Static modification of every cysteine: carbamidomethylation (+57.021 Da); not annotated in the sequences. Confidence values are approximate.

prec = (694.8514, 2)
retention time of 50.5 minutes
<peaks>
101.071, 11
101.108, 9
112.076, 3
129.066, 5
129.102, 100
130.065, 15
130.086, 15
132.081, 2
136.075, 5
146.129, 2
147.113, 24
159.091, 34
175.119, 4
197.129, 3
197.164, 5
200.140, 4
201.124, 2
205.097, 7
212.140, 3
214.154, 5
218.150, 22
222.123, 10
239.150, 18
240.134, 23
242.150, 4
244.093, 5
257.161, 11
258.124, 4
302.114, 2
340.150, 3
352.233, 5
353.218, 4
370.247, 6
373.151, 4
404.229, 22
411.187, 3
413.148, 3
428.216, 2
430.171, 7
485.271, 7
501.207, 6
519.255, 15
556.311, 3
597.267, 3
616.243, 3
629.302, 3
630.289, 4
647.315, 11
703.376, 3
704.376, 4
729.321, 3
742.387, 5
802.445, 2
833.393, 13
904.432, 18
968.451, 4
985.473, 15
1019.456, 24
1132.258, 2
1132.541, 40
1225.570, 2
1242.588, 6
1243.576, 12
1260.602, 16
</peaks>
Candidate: KQLDAWQDWAK
Confidence: 99%
Alternative assignments: -
Modified residues: none
Chemical formula: C64H93N17O18
Theoretical neutral mass: 1387.6884 Da
Precursor mass error: -0.1 ppm
Bonds covered: 10 of 10
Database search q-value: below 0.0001
Source protein: Aspartate--tRNA ligase (aspS, A0ACD4B8C9)
Neutral mass: 1387.688 Da
Order not shown by the fragments: none
Fragment annotation: 101.071 = imm(Q), 101.108 = a(1), 129.102 = y(1)-H2O, 130.086 = y(1)-NH3, 147.113 = y(1), 159.091 = imm(W), 200.140 = y(2)-H2O, 201.124 = y(2)-NH3, 214.154 = internal-QL-CO, 218.150 = y(2), 239.150 = b(2)-H2O, 240.134 = b(2)-NH3, 242.150 = internal-QL, 244.093 = internal-QD, 257.161 = b(2), 258.124 = internal-AW, 302.114 = internal-DW, 352.233 = b(3)-H2O, 353.218 = b(3)-NH3, 370.247 = b(3), 373.151 = internal-DAW, 404.229 = y(3), 428.216 = internal-QLDA, 430.171 = internal-WQD, 485.271 = b(4), 501.207 = internal-DAWQ, 519.255 = y(4), 556.311 = b(5), 629.302 = y(5)-H2O, 630.289 = y(5)-NH3, 647.315 = y(5), 742.387 = b(6), 833.393 = y(6), 904.432 = y(7), 968.451 = b(8)-NH3, 985.473 = b(8), 1019.456 = y(8), 1132.541 = y(9), 1225.570 = b(10)-NH3, 1242.588 = b(10), 1243.576 = y(10)-NH3, 1260.602 = y(10)

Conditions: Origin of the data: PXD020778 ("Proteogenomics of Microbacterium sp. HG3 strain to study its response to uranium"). The sample material stems from Microbacterium sp. The proteins were cleaved with trypsin. MS instrument: Q Exactive HF.